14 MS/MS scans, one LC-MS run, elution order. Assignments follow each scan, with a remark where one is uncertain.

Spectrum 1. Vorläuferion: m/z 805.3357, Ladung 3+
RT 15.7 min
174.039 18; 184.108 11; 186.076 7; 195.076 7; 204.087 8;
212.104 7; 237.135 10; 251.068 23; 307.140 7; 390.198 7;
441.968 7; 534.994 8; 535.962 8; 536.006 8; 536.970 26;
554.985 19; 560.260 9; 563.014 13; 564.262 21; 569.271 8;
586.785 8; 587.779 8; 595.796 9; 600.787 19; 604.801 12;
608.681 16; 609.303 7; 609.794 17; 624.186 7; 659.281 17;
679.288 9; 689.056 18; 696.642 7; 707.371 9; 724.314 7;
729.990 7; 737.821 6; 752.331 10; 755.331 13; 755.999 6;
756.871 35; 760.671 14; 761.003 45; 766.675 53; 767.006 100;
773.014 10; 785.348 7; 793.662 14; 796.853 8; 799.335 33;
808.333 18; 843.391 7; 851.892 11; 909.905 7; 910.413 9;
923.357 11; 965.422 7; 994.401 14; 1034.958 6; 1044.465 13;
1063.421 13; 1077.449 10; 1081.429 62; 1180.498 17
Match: QTS[Phospho]AEDKKEHVSADEDSSNEK, uncertain / QT[Phospho]SAEDKKEHVSADEDSSNEK, uncertain
Fragment assignments for the first candidate:
212.104,b2-H2O
390.198,y3
564.262,y5
659.281,y12++
679.288,y6
737.821,b13-NH3++
799.335,prec-H2O+++
808.333,y7
843.391,y15-NH3++
851.892,y15++
923.357,y8
965.422,y17-NH3++
994.401,y9
1063.421,y10-H2O
1081.429,y10
1180.498,y11

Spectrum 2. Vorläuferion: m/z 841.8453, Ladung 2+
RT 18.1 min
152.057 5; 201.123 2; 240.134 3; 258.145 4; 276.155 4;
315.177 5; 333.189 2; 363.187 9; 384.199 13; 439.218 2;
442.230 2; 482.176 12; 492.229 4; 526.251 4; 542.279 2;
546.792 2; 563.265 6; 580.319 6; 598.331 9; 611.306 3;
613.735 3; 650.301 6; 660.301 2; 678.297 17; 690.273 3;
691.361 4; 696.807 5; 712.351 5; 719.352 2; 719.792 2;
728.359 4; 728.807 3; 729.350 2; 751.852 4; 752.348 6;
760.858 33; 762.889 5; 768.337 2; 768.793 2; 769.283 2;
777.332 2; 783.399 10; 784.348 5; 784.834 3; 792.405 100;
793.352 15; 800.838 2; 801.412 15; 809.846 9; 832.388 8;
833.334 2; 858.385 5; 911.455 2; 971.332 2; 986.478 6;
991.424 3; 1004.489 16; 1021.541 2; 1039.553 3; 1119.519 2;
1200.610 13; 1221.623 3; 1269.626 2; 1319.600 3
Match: NRRDS[Phospho]M[Oxidation]DSVSYEK, probable
Fragment assignments:
258.145,y2-H2O
276.155,y2
439.218,y3
526.251,y4
542.279,b4
611.306,b5-H3PO4
613.735,b10-H2O++
712.351,y6
768.793,b12++
809.846,prec-CH4SO++
833.334,prec-NH3++
971.332,b7

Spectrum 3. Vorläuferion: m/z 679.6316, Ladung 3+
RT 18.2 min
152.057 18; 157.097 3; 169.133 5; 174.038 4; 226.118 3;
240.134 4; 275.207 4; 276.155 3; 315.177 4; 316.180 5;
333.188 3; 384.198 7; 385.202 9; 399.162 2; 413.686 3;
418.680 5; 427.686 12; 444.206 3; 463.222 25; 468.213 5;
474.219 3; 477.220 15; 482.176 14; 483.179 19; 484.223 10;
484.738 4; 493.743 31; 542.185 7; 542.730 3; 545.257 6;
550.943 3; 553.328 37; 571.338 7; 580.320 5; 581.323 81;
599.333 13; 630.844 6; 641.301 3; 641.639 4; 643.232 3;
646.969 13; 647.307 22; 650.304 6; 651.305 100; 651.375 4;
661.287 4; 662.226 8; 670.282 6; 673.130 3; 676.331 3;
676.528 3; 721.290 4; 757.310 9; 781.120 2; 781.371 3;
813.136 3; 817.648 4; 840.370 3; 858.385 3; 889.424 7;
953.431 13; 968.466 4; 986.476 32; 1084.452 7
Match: SSDHDKSPVPSEKAES[Phospho]EK, secure
Fragment assignments:
276.155,y2
418.680,b8-H2O++
427.686,b8++
468.213,b9-H2O++
474.219,y4-H3PO4
477.220,b9++
493.743,y9-H3PO4++
542.185,b5
542.730,y9++
545.257,y5-H3PO4
643.232,y5
646.969,prec-H3PO4+++
647.307,prec-H3PO4+++ M+1
670.282,b6
757.310,b7
889.424,y8-H3PO4
953.431,b9
986.476,y9-H3PO4
1084.452,y9

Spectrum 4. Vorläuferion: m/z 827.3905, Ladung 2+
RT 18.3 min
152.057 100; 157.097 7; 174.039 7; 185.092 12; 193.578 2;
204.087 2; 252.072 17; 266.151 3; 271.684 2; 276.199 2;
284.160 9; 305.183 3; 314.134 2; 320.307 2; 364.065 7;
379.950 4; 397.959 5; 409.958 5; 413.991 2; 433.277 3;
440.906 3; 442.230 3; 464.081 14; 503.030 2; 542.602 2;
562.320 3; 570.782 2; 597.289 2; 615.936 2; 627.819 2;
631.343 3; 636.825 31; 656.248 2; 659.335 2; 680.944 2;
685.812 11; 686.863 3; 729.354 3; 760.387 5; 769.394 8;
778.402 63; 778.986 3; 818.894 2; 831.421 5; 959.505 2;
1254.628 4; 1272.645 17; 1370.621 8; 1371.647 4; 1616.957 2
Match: SPVPSEKAES[Phospho]EKSAK, secure
Fragment assignments:
157.097,a2
185.092,b2
266.151,b3-H2O
284.160,b3
305.183,y3
314.134,int. PSE
433.277,y4
442.230,int. PSEK
562.320,y5
597.289,b6
631.343,y6-H3PO4
636.825,y12-H3PO4++
685.812,y12++
760.387,y7-H3PO4
778.402,prec-H3PO4++
831.421,y8-H3PO4
1272.645,y12-H3PO4
1370.621,y12

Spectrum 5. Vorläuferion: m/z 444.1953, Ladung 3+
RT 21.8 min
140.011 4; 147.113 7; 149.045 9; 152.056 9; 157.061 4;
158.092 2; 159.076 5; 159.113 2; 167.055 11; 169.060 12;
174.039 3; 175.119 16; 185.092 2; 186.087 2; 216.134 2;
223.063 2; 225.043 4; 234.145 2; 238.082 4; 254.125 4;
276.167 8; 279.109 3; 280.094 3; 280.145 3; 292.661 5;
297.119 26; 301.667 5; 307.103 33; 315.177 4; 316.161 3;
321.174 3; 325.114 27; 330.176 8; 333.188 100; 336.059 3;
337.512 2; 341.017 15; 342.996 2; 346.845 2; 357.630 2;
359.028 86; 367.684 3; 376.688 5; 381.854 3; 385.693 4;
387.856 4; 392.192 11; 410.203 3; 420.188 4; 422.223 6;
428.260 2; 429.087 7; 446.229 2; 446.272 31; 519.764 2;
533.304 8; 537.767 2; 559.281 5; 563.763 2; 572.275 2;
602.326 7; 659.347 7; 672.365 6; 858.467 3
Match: ASS[Phospho]M[Oxidation]SVLHTSSK, favoured / ASSM[Oxidation]S[Phospho]VLHTSSK, outside chance
Fragment assignments for the first candidate:
147.113,y1
159.076,b2
216.134,y2-H2O
234.145,y2
280.145,y5++
321.174,y3
422.223,y4
537.767,y10-H3PO4++
559.281,y5
672.365,y6
858.467,y8

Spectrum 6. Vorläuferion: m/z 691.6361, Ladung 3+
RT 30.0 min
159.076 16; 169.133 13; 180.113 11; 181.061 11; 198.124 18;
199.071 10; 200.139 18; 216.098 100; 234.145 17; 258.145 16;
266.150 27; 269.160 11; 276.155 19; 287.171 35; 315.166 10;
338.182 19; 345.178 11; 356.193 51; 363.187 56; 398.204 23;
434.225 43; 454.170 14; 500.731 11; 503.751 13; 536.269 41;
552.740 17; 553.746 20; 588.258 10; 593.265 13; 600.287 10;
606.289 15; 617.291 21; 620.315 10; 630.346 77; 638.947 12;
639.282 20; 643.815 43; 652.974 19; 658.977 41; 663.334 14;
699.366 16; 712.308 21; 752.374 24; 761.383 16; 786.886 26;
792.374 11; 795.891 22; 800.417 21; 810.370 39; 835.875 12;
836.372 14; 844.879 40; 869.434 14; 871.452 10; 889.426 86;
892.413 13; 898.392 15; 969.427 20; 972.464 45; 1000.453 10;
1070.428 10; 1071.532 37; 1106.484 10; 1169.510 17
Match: SAKS[Phospho]PVTSEHATS[Phospho]PVASEK, secure
Fragment assignments:
159.076,b2
200.139,int. AK
258.145,y2-H2O
269.160,b3-H2O
276.155,y2
287.171,b3
345.178,y3-H2O
356.193,b4-H3PO4
363.187,y3
434.225,y4
454.170,b4
503.751,b10-H3PO4++
552.740,b10++
553.746,y10++
588.258,b11++
630.346,y6
638.947,y17+++
639.282,y17+++ M+1
658.977,prec-H3PO4+++
699.366,y7-H3PO4
712.308,y13++
761.383,y15-H3PO4++
800.417,y8-H3PO4
810.370,y15++
844.879,y16-H3PO4++
869.434,b9-H3PO4
871.452,y9-H3PO4
898.392,y8
969.427,y9
1106.484,y10

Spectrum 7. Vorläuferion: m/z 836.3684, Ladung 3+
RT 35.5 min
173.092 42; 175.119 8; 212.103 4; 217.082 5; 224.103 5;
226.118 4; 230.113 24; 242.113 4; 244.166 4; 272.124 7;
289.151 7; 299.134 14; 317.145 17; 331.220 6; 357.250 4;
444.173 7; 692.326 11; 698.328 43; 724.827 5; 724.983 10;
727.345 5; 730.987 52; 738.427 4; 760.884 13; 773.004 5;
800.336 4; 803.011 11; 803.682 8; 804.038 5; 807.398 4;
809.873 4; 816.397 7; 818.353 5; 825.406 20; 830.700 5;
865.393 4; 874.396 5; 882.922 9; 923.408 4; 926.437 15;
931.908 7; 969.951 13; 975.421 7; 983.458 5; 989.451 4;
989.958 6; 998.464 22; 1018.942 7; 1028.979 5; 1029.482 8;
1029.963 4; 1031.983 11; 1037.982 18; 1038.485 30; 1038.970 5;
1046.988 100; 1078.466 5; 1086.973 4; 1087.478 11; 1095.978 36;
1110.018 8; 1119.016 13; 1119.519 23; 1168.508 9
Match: TAGSPGSSDEGITTTTTTSS[Phospho]QERR, outside chance / TAGSPGSSDEGITTTTTTS[Phospho]SQERR, outside chance / TAGSPGSSDEGITTTTTT[Phospho]SSQERR, outside chance / TAGSPGSSDEGITTTTT[Phospho]TSSQERR, outside chance
Fragment assignments for the first candidate:
173.092,b2
175.119,y1
212.103,b3-H2O
224.103,int. GSP-H2O
230.113,b3
242.113,int. GSP
289.151,a4
299.134,b4-H2O
317.145,b4
331.220,y2
444.173,int. PGSSD
724.827,y12++
760.884,y14-H3PO4++
809.873,y14++
825.406,y15-H3PO4++
865.393,y15-H2O++
874.396,y15++
882.922,y16-H3PO4++
926.437,y17-H3PO4++
931.908,y16++
969.951,y18-H3PO4++
975.421,y17++
998.464,y19-H3PO4++
1018.942,y18++
1046.988,y20-H3PO4++
1086.973,y20-H2O++
1095.978,y20++
1119.016,y22-H3PO4++
1119.519,y22-H3PO4++ M+1

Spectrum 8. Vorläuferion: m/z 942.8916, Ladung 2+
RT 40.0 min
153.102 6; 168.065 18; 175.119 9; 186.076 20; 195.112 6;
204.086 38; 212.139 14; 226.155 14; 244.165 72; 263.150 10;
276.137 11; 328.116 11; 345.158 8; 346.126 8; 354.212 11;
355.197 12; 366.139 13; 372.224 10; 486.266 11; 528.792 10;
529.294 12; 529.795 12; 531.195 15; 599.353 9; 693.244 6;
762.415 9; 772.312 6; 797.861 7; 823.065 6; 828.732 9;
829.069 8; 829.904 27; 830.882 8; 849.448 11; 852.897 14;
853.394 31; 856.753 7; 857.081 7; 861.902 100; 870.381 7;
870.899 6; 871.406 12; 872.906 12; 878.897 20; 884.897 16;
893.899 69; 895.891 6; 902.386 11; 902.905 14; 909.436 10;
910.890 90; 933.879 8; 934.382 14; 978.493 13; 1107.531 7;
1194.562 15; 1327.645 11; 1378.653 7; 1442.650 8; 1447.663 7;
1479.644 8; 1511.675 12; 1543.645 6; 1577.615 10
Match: KM[Oxidation]S[Phospho]TM[Oxidation]SEESYLNQPK, probable
Fragment assignments:
212.139,b2-CH4SO
226.155,y2-H2O
244.165,y2
276.137,b2
328.116,int. SEE-H2O
345.158,b3-H3PO4
346.126,int. SEE
354.212,y3-H2O
355.197,y3-NH3
372.224,y3
486.266,y4
599.353,y5
762.415,y6
849.448,y7
893.899,prec-H3PO4++
910.890,prec-CH4SO++
933.879,prec-H2O++
934.382,prec-NH3++
978.493,y8
1107.531,y9
1194.562,y10
1378.653,y12-CH4SO
1442.650,y12
1511.675,y13-H3PO4
1543.645,b13-H3PO4
1577.615,b13-CH4SO

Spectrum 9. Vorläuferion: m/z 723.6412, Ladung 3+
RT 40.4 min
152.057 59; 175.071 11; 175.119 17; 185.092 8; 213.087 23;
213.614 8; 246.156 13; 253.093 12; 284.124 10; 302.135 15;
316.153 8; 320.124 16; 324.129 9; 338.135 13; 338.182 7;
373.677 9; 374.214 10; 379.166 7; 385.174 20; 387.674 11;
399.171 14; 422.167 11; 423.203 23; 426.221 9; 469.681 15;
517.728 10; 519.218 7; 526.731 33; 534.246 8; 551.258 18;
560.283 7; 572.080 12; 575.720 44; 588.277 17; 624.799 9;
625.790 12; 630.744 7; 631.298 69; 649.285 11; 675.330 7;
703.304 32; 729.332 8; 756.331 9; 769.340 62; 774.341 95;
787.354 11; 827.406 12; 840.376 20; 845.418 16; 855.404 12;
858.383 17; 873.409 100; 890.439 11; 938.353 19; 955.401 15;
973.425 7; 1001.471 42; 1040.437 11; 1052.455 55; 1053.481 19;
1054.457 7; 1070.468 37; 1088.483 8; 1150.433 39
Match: SSYIHDAVQPDASS[Phospho]PC[Carbamidomethyl]QAR, favoured / SSYIHDAVQPDAS[Phospho]SPC[Carbamidomethyl]QAR, outside chance
Fragment assignments for the first candidate:
175.071,b2
175.119,y1
185.092,int. PD-CO
213.087,int. PD
246.156,y2
253.093,int. HD
284.124,int. PDA
316.153,y5++
320.124,b3-H2O
324.129,int. HDA
338.135,b3
374.214,y3
387.674,b7++
469.681,y8-H2O++
534.246,y4
560.283,a5
575.720,y10-H2O++
588.277,b5
631.298,y5
703.304,b6
756.331,b7-H2O
774.341,b7
787.354,y7-H3PO4
845.418,a8
855.404,b8-H2O
858.383,y8-H3PO4
873.409,b8
938.353,y8-H2O
1001.471,b9
1070.468,y10-H3PO4
1150.433,y10-H2O

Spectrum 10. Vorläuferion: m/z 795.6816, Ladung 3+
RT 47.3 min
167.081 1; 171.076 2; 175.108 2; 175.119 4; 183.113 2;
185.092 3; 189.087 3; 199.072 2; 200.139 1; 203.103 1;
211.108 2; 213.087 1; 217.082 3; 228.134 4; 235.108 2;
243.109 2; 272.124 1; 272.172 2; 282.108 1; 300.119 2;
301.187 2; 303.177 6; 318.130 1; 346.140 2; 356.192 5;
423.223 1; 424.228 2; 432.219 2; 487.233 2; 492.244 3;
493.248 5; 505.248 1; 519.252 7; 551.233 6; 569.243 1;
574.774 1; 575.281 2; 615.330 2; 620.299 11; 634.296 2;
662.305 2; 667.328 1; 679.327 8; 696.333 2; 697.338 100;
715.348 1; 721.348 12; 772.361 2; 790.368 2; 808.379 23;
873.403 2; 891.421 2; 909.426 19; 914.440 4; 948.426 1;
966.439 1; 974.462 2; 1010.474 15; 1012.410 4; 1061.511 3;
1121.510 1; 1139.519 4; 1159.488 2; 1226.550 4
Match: LNQMKS[Phospho]TEFSETTSTTSEQR, favoured / LNQMKST[Phospho]EFSETTSTTSEQR, outside chance
Fragment assignments for the first candidate:
171.076,int. TS-H2O
175.108,int. TT-CO
175.119,y1
185.092,int. TT-H2O
189.087,int. TS
199.072,int. SE-H2O
200.139,a2
203.103,int. TT
211.108,b2-NH3
217.082,int. SE
228.134,b2
235.108,int. FS
243.109,int. NQ
300.119,int. SET-H2O
303.177,y2
318.130,int. SET
356.192,b3
432.219,y3
487.233,b4
519.252,y4
574.774,b10-H3PO4++
575.281,b10-H3PO4++ M+1
615.330,b5
620.299,y5
721.348,y6
790.368,y7-H2O
808.379,y7
891.421,y8-H2O
909.426,y8
914.440,b8-H3PO4
966.439,y17-H3PO4++
1010.474,y9
1012.410,b8
1061.511,b9-H3PO4
1121.510,y10-H2O
1139.519,y10
1159.488,b9
1226.550,y11

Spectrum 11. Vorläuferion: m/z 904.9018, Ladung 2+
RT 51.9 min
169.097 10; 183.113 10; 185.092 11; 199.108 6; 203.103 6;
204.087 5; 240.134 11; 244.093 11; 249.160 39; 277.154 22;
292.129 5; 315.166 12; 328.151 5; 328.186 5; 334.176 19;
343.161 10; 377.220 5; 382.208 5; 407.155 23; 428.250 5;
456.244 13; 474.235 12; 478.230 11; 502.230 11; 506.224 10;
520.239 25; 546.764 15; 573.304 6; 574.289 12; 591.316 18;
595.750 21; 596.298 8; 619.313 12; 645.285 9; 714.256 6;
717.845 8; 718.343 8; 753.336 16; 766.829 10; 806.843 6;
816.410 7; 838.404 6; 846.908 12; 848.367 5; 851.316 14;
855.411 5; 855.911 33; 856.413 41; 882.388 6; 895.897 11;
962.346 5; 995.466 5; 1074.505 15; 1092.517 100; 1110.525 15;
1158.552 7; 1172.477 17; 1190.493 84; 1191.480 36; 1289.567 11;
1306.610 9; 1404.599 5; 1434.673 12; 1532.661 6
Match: LYGADVPIEHRNS[Phospho]NGS, probable / LYGADVPIEHRNSNGS[Phospho], outside chance
Fragment assignments for the first candidate:
244.093,int. GAD
249.160,a2
277.154,b2
292.129,int. YGA
334.176,b3
343.161,int. GADV
407.155,int. YGAD
502.230,b5-H2O
520.239,b5
546.764,y10-H3PO4++
591.316,a6
595.750,y10++
596.298,y11-H3PO4++
619.313,b6
645.285,y11++
714.256,y6
717.845,y14-H3PO4++
718.343,y14-H3PO4++ M+1
753.336,y7-H3PO4
766.829,y14++
848.367,y15++
851.316,y7
855.911,prec-H3PO4++
856.413,prec-H3PO4++ M+1
882.388,y8-H3PO4
895.897,prec-H2O++
962.346,y8-H2O
995.466,y9-H3PO4
1092.517,y10-H3PO4
1172.477,y10-H2O
1190.493,y10
1289.567,y11
1306.610,y12-H3PO4
1404.599,y12
1434.673,y14-H3PO4

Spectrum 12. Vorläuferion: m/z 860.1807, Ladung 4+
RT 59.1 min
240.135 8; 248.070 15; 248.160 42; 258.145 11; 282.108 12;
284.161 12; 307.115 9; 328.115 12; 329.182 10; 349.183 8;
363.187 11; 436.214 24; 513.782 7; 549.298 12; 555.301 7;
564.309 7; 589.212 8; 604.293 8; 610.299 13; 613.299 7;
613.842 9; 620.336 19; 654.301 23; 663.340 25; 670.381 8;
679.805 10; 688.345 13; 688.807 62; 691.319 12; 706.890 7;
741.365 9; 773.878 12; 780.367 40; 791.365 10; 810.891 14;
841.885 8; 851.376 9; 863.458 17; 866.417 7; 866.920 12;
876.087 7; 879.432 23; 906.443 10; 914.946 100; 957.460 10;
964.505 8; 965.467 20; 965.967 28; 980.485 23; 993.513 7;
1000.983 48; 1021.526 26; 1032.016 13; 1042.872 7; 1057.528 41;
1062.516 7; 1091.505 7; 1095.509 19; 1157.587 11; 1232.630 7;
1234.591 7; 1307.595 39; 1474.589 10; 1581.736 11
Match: TINKDGS[Phospho]KVTTVLATPGQGPDRPQEIGYADTK, favoured / T[Phospho]INKDGSKVTTVLATPGQGPDRPQEIGYADTK, outside chance / TINKDGSKVT[Phospho]TVLATPGQGPDRPQEIGYADTK, outside chance
Fragment assignments for the first candidate:
248.160,y2
329.182,b3
363.187,y3
513.782,b10-H3PO4++
564.309,b11-H3PO4++
604.293,b11-H2O++
610.299,y17+++
613.299,b11++
613.842,b12-H3PO4++
670.381,b13-H3PO4++
773.878,y14++
866.417,y16++
866.920,y16++ M+1
914.946,y17++
965.467,y18++
965.967,y18++ M+1
1000.983,y19++
1057.528,y20++
1157.587,y22++

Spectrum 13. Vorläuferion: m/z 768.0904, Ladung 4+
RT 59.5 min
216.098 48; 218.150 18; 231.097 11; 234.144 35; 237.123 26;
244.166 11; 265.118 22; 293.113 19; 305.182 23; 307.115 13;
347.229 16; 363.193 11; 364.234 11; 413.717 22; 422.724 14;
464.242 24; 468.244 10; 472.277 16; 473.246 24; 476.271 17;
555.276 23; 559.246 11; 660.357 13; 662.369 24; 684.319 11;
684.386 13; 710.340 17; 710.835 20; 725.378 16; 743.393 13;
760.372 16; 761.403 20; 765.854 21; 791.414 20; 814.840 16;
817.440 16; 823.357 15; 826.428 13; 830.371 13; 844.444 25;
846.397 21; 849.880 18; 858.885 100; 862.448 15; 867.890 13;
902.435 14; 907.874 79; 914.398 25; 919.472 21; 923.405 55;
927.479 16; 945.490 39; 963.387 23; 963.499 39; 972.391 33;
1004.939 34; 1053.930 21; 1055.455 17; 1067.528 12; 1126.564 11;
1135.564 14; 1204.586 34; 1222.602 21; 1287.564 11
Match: KTEISTTTTYEGESRPSS[Phospho]GMSGFSYSAK, uncertain / KTEISTTTTYEGESRPS[Phospho]SGMSGFSYSAK, uncertain / KTEISTTTTYEGES[Phospho]RPSSGMSGFSYSAK, outside chance
Fragment assignments for the first candidate:
218.150,y2
231.097,int. TE
237.123,int. TY-CO
265.118,int. TY
293.113,int. YE
305.182,y3
422.724,b8-H2O++
468.244,y4
472.277,b4
473.246,b9-H2O++
555.276,y5
660.357,b6
743.393,b7-H2O
761.403,b7
765.854,y15-H3PO4++
814.840,y15++
830.371,y16-H3PO4++
844.444,b8-H2O
846.397,y8
858.885,y17-H3PO4++
862.448,b8
907.874,y17++
923.405,y18-H3PO4++
945.490,b9-H2O
963.387,y18-H2O++
963.499,b9
972.391,y18++
1004.939,y19-H3PO4++
1053.930,y19++
1055.455,y20-H3PO4++
1126.564,b10
1287.564,y13-H3PO4

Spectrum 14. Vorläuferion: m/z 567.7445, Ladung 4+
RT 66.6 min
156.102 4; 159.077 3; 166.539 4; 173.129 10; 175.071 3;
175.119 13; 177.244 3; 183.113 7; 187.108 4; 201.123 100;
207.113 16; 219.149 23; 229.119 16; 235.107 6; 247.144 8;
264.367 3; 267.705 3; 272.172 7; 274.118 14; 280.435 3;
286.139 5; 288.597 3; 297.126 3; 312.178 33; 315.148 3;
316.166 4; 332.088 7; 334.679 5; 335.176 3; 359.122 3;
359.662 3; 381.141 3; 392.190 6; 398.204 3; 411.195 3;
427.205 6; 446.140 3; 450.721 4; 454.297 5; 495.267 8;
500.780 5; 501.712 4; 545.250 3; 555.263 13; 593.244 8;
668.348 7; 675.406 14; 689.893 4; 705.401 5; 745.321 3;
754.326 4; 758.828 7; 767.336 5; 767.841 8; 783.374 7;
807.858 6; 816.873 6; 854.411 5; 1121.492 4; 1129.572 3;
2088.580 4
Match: DLGSFVS[Phospho]SHTTSDADIQDHR, outside chance / DLGSFVSS[Phospho]HTTSDADIQDHR, outside chance / DLGS[Phospho]FVSSHTTSDADIQDHR, outside chance / DLGSFVSSHTTS[Phospho]DADIQDHR, outside chance
Fragment assignments for the first candidate:
175.119,y1
201.123,a2
207.113,int. SF-CO
219.149,int. FV-CO
229.119,b2
235.107,int. SF
247.144,int. FV
286.139,b3
312.178,y2
334.679,y5++
392.190,y6++
427.205,y3
555.263,y4
668.348,y5
783.374,y6
854.411,y7

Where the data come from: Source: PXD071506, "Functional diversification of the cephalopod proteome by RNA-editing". The study covers Homo sapiens and Doryteuthis pealeii. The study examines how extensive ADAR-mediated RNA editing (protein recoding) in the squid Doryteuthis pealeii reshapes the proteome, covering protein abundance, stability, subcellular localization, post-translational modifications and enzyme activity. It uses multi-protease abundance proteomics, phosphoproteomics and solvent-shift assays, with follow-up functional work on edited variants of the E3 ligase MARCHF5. Multi-protease digestion for abundance proteomics, phosphopeptide enrichment, and solvent-shift protein stability assays; LC-MS/MS on an Orbitrap Exploris 480. The proteins had been digested by trypsin. Fragment spectra were generated by HCD and measured on Orbitrap Exploris 480.